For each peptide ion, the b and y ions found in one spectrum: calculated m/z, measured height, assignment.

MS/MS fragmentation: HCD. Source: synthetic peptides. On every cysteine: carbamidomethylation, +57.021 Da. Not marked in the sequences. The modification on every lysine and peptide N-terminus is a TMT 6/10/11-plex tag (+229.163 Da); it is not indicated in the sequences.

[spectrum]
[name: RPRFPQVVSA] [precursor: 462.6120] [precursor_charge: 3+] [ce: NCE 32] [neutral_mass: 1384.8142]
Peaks
177.09=559 y2
193.64=10 b1++
276.16=20 y3
320.22=20 b3++
386.27=30 b1
393.75=30 b4++
442.28=40 b5++
506.31=749 b6++
555.84=999 b7++
605.37=460 b8++
648.89=90 b9++

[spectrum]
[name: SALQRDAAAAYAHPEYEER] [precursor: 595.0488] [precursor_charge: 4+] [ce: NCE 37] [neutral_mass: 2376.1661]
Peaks
175.12=190 y1
304.16=230 y2
317.20=30 b1
388.24=40 b2
411.69=300 y6++
450.76=70 b6++
480.21=90 y7++
501.32=30 b3
519.28=40 b13+++
521.80=60 b8++
557.31=180 b9++
592.83=899 b10++
596.27=300 y4
597.26=70 y9++
649.00=30 b16+++
674.36=999 b11++
692.01=50 b17+++
709.88=959 b12++
725.31=220 y5
778.41=50 b13++
822.36=919 y6
959.42=40 y7
1184.66=30 b10
1418.76=30 b12

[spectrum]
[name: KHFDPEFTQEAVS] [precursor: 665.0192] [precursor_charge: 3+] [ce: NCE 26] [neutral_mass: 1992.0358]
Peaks
106.05=13 y1
205.12=226 y2
276.16=13 y3
362.75=13 b2++
436.28=27 b3++
493.79=586 b4++
542.32=13 b5++
587.43=27 b1
606.84=466 b6++
680.38=719 b7++
730.90=586 b8++
794.93=599 b9++
859.45=732 b10++
894.97=999 b11++
986.58=120 b4

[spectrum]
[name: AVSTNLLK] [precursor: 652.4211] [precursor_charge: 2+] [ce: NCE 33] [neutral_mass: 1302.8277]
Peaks
301.21=909 b1
376.28=999 y1
400.28=829 b2
487.31=300 b3
489.36=450 y2
588.36=180 b4
602.44=200 y3
702.40=330 b5
716.49=210 y4
815.48=410 b6
817.53=210 y5
904.57=589 y6
928.57=320 b7
1003.63=380 y7

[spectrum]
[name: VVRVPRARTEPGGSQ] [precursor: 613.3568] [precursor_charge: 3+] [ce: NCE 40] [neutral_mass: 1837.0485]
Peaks
147.08=999 y1
234.11=450 y2
291.13=50 y3
292.71=400 b3++
329.24=300 b1
342.24=50 b4++
428.31=230 b2
445.20=779 y5
468.82=60 b6++
504.34=60 b7++
578.30=120 y11++
627.83=70 y12++
755.42=100 y14++
802.98=150 b13++
902.43=130 y9

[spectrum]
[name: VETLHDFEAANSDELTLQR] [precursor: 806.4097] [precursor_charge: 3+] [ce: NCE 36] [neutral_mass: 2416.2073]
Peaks
175.12=110 y1
303.18=30 y2
329.24=40 b1
405.24=210 b5++
416.26=40 y3
458.28=100 b2
462.75=999 b6++
517.31=60 y4
536.29=150 b7++
559.33=290 b3
600.81=270 b8++
630.39=80 y5
636.33=140 b9++
671.85=20 b10++
672.41=529 b4
759.44=160 y6
809.47=50 b5
829.90=10 b13++
874.46=60 y7
924.50=60 b6
961.49=100 y8
1075.54=130 y9
1146.57=130 y10
1200.61=40 b8
1217.61=120 y11
1346.65=50 y12
1493.72=30 y13
1608.75=20 y14